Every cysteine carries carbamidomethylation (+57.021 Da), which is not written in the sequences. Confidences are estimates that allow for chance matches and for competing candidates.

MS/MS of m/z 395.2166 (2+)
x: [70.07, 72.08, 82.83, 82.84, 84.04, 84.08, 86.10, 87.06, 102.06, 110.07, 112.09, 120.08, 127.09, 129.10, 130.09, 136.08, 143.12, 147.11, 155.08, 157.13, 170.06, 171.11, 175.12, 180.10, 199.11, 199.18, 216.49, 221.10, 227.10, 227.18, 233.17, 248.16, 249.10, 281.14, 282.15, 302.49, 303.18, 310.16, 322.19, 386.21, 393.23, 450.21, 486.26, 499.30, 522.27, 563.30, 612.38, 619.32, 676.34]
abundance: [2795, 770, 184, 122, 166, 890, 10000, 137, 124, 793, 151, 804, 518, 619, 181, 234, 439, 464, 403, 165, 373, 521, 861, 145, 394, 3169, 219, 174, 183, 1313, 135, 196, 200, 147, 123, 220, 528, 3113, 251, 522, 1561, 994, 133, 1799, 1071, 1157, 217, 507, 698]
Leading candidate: LGPEAFR - 0.99
Elemental formula: C36H56N10O10; Calculated monoisotopic mass: 788.4181 Da; Error: +0.7 ppm; Source protein: Mannosyl-oligosaccharide 1,2-alpha-mannosidase IA (MAN1A1, P33908); Location: 519-525; Residues the ladder does not order: none
Fragment annotation:
imm. P	70.07
imm. E-H2O	84.04
imm. L/I	86.10
imm. E	102.06
imm. R-NH3	112.09
imm. F	120.08
int(GP-CO)	127.09
a2	143.12
int(GP)	155.08
b2	171.11
y1	175.12
int(PE-CO)	199.11
int(PE)	227.10
y5^2	310.16
y2	322.19
parent-H2O^2	386.21
y3	393.23
y4	522.27
y5	619.32
y6	676.34

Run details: Organism(s): Homo sapiens. Plasma proteomics of biologic-naive axial spondyloarthritis patients before and during treatment with the TNF inhibitor adalimumab, sampled at baseline, day 3-5, week 2 and week 14. Patients were classified as responders or non-responders by ASAS20 at week 14 to find markers of treatment effect and response. Conditions of this sample: material: depleted plasma; treatment: adalimumab; clinical group: axial spondyloarthritis, responder. Proteins were subjected to digestion with trypsin. Note that the instrument was Q Exactive HF.